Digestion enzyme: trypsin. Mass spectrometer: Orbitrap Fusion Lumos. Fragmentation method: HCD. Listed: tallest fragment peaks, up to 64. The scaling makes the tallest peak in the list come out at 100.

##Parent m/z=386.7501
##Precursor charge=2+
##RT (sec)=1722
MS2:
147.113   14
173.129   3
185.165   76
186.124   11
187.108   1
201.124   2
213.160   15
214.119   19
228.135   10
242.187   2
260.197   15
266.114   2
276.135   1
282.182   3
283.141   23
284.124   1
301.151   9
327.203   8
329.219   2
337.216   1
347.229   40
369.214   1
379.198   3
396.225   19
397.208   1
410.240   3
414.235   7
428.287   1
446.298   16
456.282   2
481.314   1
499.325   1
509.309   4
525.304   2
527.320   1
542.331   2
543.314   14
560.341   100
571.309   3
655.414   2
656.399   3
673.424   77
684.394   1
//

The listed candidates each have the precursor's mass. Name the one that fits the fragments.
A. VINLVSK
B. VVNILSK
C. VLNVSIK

Candidate C. Looking at matched b and y ions, we get 7 for A, 4 for B and 9 for C.

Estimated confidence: confident
Ions assigned: 147.113 y1, 173.129 internal-SI-CO, 185.165 a2, 186.124 internal-NV-CO, 187.108 internal-VS, 201.124 internal-SI, 213.160 b2, 214.119 internal-NV, 228.135 internal-LN, 242.187 y2-H2O, 260.197 y2, 283.141 internal-NVS-H2O, 301.151 internal-NVS, 327.203 b3, 329.219 y3-H2O, 337.216 y6 2+, 347.229 y3, 414.235 internal-LNVS, 428.287 y4-H2O, 446.298 y4, 542.331 y5-H2O, 543.314 y5-NH3, 560.341 y5, 655.414 y6-H2O, 656.399 y6-NH3, 673.424 y6